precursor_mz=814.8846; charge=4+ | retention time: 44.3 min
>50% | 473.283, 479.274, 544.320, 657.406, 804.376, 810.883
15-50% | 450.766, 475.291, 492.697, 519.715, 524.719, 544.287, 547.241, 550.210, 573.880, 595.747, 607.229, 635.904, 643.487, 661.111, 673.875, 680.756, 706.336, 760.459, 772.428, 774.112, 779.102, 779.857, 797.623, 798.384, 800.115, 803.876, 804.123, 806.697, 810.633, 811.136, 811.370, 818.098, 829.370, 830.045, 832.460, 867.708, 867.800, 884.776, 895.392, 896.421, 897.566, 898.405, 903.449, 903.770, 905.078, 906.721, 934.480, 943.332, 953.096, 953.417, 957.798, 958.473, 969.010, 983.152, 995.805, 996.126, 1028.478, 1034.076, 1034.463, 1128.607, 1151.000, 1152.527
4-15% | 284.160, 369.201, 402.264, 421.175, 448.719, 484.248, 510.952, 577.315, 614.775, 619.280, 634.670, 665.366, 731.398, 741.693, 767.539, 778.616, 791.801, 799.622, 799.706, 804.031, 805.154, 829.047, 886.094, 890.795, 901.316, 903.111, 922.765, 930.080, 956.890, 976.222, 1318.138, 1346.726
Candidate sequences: {"AAEDYGVTKTDMFQTVDLFEGKDLAAVQR with a calcium ion in place of two protons (+37.947 Da); the site is not settled": 0.40, "something unlisted": 0.60}
Peak labels: [(473.283, "y4"), (544.320, "y5"), (657.406, "y6"), (772.428, "y7"), (450.766, "y8++"), (479.274, "y9++"), (1346.726, "y12"), (673.875, "y12++"), (731.398, "y13++"), (969.010, "y17++"), (903.111, "y24+++"), (995.805, "y26+++"), (550.210, "b5"), (607.229, "b6"), (829.047, "b22+++"), (905.078, "b24+++"), (665.366, "y12-NH3++"), (1152.527, "y20-H2O++"), (810.633, "parent-NH3++++"), (810.883, "parent-NH3++++ isotope"), (811.136, "parent-NH3++++ 2nd isotope"), (903.449, "y24+++ isotope")]

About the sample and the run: The sample is from Ovis aries. Proteomic profiling of biodegradable small-diameter tissue-engineered vascular grafts explanted from the sheep carotid artery after long-term implantation, to find molecular signatures of graft remodelling or failure. Grafts are compared with intact contralateral carotid arteries from the same animals. Proteins were subjected to digestion with trypsin. Mass spectrometer used: timsTOF Pro.